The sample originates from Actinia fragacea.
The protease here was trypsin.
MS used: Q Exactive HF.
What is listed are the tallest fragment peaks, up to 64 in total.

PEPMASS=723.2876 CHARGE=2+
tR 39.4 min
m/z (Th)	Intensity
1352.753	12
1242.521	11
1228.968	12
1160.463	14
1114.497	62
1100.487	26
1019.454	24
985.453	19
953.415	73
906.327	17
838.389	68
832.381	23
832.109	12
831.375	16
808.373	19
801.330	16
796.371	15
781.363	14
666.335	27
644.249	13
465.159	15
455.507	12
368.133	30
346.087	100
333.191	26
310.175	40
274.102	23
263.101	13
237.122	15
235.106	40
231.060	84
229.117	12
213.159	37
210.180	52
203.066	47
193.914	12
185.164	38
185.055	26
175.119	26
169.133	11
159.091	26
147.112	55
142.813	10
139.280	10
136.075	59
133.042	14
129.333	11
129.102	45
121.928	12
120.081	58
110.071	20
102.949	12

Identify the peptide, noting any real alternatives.
1. DDDFDGDENIYK, confident, 99%

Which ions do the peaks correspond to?
y1 147.11 | y2 310.18 | y6 781.36 | y7 838.39 | y8 953.42 | y9 1100.49 | b2 231.06 | b3 346.09 | y1-H2O 129.10 | a2 203.07 | internal DF-CO 235.11 | internal DF 263.10 | immonium F 120.08 | immonium Y 136.08

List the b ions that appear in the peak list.
b2 and b3.